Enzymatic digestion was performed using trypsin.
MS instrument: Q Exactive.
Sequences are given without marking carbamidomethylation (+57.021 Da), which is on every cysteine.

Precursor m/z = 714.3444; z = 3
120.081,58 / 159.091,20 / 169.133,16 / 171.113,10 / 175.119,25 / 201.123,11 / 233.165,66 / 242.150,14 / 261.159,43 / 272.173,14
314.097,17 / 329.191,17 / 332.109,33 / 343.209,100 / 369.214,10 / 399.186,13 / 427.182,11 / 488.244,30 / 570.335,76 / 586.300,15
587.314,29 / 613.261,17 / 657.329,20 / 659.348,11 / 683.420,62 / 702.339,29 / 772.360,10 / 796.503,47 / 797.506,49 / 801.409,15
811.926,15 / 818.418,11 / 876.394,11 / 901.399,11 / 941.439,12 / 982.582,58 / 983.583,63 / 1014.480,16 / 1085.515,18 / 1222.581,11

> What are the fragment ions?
{"175.119": "y1+", "343.209": "y3+", "586.300": "y6+", "657.329": "y7+", "772.360": "y8+", "901.399": "y9+", "1014.480": "y10+", "1085.515": "y11+", "1222.581": "y12+", "261.159": "b2+", "233.165": "a2+", "120.081": "imm(F)", "159.091": "imm(W)"}

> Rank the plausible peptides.
LFLQCAWHALEDAGADPAR (0.99)
Looks chimeric with: ESDIWLLGAIGPR (2+), giving y2+ 272.173, y3+ 329.191, b3+ 332.109, y6+ 570.335, y7+ 683.420, y8+ 796.503, y9+ 982.582